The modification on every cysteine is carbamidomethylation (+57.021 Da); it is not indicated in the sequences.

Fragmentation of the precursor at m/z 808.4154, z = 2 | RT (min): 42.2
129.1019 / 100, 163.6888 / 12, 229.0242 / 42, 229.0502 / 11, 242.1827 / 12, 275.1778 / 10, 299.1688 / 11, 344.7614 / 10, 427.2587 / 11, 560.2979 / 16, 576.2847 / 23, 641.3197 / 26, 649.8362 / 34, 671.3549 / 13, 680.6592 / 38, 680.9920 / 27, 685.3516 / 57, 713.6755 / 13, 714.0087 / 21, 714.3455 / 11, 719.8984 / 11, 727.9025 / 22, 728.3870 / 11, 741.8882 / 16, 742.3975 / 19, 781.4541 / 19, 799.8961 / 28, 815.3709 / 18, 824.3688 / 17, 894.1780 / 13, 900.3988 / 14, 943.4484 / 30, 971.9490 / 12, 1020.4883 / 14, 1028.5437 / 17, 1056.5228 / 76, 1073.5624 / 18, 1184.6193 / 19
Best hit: KLGGSQEDQIKNAID
Est. probability: 0.99
Also possible: none found
Modifications: none
Formula: C67H114N20O26
Theoretical neutral mass: 1614.8213 Da
Matched intensity: 39%
Backbone bonds with an ion: 8 of 14
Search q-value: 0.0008
From protein: Transaldolase (TALDO1, P37837)
Residues: 71-85
Species: Homo sapiens
Neutral mass: 1614.816 Da
Marked peaks: {"b10": 1056.5228, "b13++": 685.3516, "b12++": 649.8362, "b9": 943.4484, "p-NH3++": 799.8961, "b12-NH3++": 641.3197, "b11": 1184.6193, "b8": 815.3709, "b14++": 741.8882, "y5": 560.2979, "b2": 242.1827, "NAI internal": 299.1688}

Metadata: Organism(s): Homo sapiens. Recorded for this sample: material: frontal cortex; clinical group: Alzheimer's disease. The protease used was Lys-N. Fragment spectra were generated by HCD and measured on Orbitrap Eclipse.